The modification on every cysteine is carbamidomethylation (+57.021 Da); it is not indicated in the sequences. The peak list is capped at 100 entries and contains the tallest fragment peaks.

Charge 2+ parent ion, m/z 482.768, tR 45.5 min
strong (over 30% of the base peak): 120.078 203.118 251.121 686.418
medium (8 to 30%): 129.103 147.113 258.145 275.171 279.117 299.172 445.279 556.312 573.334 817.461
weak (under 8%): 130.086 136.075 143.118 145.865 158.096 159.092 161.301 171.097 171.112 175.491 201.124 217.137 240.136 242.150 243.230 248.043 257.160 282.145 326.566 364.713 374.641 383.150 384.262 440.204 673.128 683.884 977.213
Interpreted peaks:
y1 147.113
y2 275.171
y4 445.279
y5 573.334
y6 686.418
y7 817.461
b2 279.117
y1-H2O 129.103
y1-NH3 130.086
y2-H2O 257.160
y2-NH3 258.145
y5-NH3 556.312
a2 251.121
internal GI-CO 143.118
internal GI 171.112
internal LQ 242.150
internal LQG 299.172
Call: FMLQGIQK
Reliability: very high, 99%
Elemental formula: C44H73N11O11S | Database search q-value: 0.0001

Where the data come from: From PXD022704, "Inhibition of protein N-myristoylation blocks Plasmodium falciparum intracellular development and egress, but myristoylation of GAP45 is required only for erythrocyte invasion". Sample origin: Plasmodium falciparum 3D7. Sample conditions: strain: 3D7; material: schizont-stage parasites (saponin-lysed infected erythrocytes); treatment: vehicle (DMSO); time: 11 hours labelling, 34 to 45 hours post-invasion; medium: RPMI 1640 with Albumax II; extract: YnMyr-labelled proteins, neutravidin enriched. Cleavage enzyme: trypsin. The instrument was Q Exactive.